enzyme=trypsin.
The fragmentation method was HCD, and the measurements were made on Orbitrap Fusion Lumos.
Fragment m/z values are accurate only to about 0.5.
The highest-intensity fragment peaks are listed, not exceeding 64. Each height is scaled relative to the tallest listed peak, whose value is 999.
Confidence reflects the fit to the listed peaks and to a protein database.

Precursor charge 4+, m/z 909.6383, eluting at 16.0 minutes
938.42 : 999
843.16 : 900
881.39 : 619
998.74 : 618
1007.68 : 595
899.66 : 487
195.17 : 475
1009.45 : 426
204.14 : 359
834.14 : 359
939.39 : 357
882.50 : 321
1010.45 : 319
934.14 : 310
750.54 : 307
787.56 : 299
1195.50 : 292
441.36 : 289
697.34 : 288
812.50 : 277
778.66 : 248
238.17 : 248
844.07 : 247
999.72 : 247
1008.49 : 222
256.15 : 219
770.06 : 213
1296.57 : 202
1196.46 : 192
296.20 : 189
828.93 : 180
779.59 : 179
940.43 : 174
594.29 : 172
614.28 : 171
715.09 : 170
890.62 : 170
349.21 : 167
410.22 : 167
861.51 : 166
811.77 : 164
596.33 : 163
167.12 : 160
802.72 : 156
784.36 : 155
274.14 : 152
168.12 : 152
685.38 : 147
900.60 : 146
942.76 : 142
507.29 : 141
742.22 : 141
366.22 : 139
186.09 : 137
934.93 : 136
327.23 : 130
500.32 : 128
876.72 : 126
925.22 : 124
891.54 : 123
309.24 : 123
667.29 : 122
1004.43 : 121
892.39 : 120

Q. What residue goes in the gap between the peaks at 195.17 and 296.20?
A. The step is 101.03; threonine (T) has residue mass 101.05 and matches it.

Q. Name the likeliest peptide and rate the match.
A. GHTGFSSNSEHGTEAGQISEPGTATGEAGPSCSSASDK (99%)

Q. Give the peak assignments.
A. y10 938.42, b17 2+ 843.16, y9 881.39, b20 2+ 1007.68, b18 2+ 899.66, b2 195.17, y11 1009.45, y10 isotope 939.39, y9 isotope 882.50, y11 isotope 1010.45, b19-H2O 2+ 934.14, b15 2+ 750.54, y13 1195.50, y9 2+ 441.36, y7 697.34, y14 1296.57, y13 isotope 1196.46, b3 296.20, y6 594.29, b14 2+ 715.09, y3 349.21, a2 167.12, y8 784.36, y5 507.29, b5 500.32, y19 2+ or b27 3+ 876.72, b10 1004.43

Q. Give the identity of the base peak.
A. Identity of m/z 938.42: y10 - the last 10 residues (GPSCSSASDK), charge 1+.

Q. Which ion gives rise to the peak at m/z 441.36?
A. The identity of the m/z 441.36 peak is y9 2+: the last 9 residues (PSCSSASDK), charge 2+.

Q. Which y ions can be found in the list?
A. y3, y5, y6, y7, y8, y9, y10, y11, y13 and y14.